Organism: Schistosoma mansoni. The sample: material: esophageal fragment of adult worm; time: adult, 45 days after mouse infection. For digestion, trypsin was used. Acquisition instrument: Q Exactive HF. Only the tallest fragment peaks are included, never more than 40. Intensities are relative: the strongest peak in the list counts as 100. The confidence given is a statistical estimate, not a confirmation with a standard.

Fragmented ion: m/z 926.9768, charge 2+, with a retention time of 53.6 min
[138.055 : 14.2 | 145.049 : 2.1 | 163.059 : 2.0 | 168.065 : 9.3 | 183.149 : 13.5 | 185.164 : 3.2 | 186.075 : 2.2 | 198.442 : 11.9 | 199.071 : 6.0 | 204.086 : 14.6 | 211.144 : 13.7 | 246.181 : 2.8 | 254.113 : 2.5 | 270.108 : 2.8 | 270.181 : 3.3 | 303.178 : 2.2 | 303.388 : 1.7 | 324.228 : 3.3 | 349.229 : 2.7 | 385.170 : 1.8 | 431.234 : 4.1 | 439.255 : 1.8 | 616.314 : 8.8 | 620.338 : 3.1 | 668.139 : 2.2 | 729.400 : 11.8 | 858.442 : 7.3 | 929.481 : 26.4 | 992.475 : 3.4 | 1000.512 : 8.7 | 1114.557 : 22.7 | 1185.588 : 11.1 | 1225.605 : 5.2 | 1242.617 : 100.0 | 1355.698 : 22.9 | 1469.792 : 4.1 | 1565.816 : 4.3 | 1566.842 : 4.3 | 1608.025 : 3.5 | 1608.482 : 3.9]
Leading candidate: DTAPLLGANAAELNAQQR (0.99)
Modifications: none
Chemical formula: C77H129N25O28
Explained intensity: 72%
Bond coverage: 13 of 17
Observed mass: 1851.939 Da
Residues the ladder does not order: D1-A3, N14-A15, Q17-R18
Assigned peaks: internal PL-CO at 183.149 | b2-H2O at 199.071 | internal PL at 211.144 | b3-H2O at 270.108 | y2 at 303.178 | internal PLL at 324.228 | b4 at 385.170 | y3 at 431.234 | y5 at 616.314 | y6 at 729.400 | y7 at 858.442 | y8 at 929.481 | y9 at 1000.512 | y10 at 1114.557 | y11 at 1185.588 | y12 at 1242.617 | y13 at 1355.698 | y15 at 1565.816